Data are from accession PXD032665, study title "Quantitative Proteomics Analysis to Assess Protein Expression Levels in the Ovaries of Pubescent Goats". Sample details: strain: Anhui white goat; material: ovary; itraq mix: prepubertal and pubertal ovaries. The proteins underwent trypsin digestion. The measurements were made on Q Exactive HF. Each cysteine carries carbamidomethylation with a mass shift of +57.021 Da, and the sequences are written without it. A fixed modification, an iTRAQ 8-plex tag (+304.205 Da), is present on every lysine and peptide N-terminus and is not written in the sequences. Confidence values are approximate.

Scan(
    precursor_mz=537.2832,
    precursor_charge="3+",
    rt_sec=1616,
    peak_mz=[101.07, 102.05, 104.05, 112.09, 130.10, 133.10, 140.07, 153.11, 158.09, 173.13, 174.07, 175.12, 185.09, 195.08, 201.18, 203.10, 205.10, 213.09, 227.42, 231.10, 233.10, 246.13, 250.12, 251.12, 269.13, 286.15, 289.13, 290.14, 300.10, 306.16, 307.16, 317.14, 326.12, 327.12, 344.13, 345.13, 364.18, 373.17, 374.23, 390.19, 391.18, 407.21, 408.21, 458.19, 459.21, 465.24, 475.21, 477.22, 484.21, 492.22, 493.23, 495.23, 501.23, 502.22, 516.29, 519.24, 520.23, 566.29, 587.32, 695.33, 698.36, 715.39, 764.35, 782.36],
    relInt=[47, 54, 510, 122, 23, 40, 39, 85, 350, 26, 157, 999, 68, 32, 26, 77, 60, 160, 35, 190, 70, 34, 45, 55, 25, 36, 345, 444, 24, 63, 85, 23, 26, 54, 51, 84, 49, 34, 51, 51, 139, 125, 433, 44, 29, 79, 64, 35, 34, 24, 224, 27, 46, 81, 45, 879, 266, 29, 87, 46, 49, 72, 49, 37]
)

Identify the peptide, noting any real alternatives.
CTESLQANVQR - 0.90

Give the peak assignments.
{"y1": 175.12, "y4": 516.29, "y5": 587.32, "y6": 715.39, "b1": 465.24, "b2": 566.29, "b3": 695.33, "b4": 782.36, "y1-17": 158.09, "y2-17": 286.15, "y6-17": 698.36, "b4-18": 764.35, "Q immonium": 101.07, "E immonium": 102.05, "R-17 immonium": 112.09}

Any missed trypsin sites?
No missed cleavages.

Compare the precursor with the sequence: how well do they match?
Computed m/z 537.2805, giving +5.0 ppm error.

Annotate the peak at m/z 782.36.
m/z 782.36 is b4: the first 4 residues (CTES), charge 1+.